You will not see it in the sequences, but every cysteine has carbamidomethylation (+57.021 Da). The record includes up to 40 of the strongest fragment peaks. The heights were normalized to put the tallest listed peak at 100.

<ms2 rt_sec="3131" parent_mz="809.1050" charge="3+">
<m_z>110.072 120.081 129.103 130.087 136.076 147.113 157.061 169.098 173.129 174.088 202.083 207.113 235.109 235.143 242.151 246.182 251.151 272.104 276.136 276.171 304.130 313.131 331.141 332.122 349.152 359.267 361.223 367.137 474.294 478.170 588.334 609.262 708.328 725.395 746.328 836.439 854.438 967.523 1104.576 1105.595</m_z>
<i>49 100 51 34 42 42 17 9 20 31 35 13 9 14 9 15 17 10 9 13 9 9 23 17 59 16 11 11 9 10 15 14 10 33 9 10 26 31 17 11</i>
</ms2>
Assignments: {"147.113": "y1 +K", "246.182": "y2 +V", "359.267": "y3 +L", "474.294": "y4 +D", "588.334": "y5 +N", "725.395": "y6 +H", "854.438": "y7 +E", "967.523": "y8 +L", "1104.576": "y9 +H", "202.083": "b2 +NS", "349.152": "b3 +F", "129.103": "y1-18", "130.087": "y1-17", "331.141": "b3-18", "332.122": "b3-17", "174.088": "a2", "207.113": "int SF-28", "235.109": "int SF", "242.151": "int AGL", "251.151": "int LH", "276.136": "int FAG", "276.171": "int FK", "367.137": "int HND", "110.072": "H immonium", "120.081": "F immonium"}
Call: NSFAGLFKLTELHLEHNDLVK - 0.99
Chemical formula: C111H173N29O32
Theoretical neutral mass: 2424.2801 Da
Precursor error: +5.4 ppm
Share of listed intensity explained: 77%
From protein: Leucine-rich repeat transmembrane neuronal protein 1 (LRRTM1, Q86UE6)
Position in protein: 203-223
Organism: Homo sapiens
Precursor neutral mass: 2424.293 Da
Order not fixed by the main ion series: N1-S2, A4-L12

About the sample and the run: Sample organism: Homo sapiens. Digested with trypsin. The fragments were produced by HCD.